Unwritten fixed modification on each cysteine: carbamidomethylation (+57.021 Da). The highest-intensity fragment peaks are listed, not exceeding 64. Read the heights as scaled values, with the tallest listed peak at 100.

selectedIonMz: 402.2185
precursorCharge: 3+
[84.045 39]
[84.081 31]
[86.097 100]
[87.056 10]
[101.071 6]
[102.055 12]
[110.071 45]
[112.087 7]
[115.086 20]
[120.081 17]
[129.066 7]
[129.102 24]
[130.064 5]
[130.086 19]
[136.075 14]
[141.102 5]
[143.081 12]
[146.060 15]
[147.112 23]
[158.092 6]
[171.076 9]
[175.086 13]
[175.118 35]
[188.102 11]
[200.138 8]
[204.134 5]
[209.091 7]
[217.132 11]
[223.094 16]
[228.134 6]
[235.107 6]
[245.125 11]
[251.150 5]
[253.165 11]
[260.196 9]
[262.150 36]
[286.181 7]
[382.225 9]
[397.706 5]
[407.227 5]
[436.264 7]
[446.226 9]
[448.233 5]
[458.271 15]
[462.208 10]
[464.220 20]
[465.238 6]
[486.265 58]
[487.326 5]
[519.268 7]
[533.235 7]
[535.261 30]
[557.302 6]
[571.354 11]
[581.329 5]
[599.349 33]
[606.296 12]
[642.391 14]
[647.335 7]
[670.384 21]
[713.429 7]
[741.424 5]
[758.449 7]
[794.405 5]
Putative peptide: LRSELAAW[Oxidation]SR [good, 90%]
Modified residues: oxidation on W8; Calculated monoisotopic mass: 1203.6360 Da; Intensity explained: 50%; Backbone bonds with an ion: 6 of 9; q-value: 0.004; Precursor neutral mass: 1203.634 Da
Peak assignments: 86.097 (imm. L/I); 486.265 (b4); 84.045 (imm. E-18); 262.150 (y2); 175.118 (y1); 599.349 (b5); 535.261 (y4); 670.384 (b6); 464.220 (y3); 458.271 (a4); 642.391 (a6); 102.055 (imm. E); 606.296 (y5); 245.125 (y2-17); 253.165 (b2-17); 571.354 (a5); 713.429 (a7); 112.087 (imm. R-17); 158.092 (y1-17); 741.424 (b7)

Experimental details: Protein cleavage by trypsin.